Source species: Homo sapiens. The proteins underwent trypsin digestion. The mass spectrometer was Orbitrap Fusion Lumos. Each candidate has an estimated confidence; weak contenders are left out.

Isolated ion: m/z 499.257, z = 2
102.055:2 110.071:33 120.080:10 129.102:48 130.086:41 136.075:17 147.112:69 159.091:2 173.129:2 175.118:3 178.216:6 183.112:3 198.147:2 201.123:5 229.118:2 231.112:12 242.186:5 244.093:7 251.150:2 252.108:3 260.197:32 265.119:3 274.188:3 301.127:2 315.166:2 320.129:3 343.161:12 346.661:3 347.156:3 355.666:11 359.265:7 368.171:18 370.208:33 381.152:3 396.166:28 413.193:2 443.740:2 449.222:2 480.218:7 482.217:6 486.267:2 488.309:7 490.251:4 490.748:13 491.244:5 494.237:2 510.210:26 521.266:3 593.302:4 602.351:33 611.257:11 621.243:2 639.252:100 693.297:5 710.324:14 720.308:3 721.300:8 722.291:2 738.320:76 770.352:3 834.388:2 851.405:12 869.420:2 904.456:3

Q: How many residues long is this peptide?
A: Its length is 8 residues.

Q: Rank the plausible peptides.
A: {"[Gln->pyro-Glu]-QFHNEVLK": "confident"}

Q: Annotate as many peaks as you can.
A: 102.055 = immonium E | 110.071 = immonium H | 120.080 = immonium F | 129.102 = y1-H2O | 130.086 = y1-NH3 | 147.112 = y1 | 201.123 = EV-CO internal | 229.118 = EV internal | 231.112 = a2 | 242.186 = y2-H2O | 244.093 = NE internal | 252.108 = HN internal | 260.197 = y2 | 320.129 = b5++ | 343.161 = NEV internal | 359.265 = y3 | 368.171 = a3 | 370.208 = y6++ | 381.152 = HNE internal | 396.166 = b3 | 443.740 = y7++ | 480.218 = HNEV internal | 482.217 = a4 | 488.309 = y4 | 490.251 = prec-H2O++ | 490.748 = prec-NH3++ | 510.210 = b4 | 602.351 = y5 | 611.257 = a5 | 621.243 = b5-H2O | 639.252 = b5 | 710.324 = a6 | 720.308 = b6-H2O | 721.300 = b6-NH3 | 738.320 = b6 | 851.405 = b7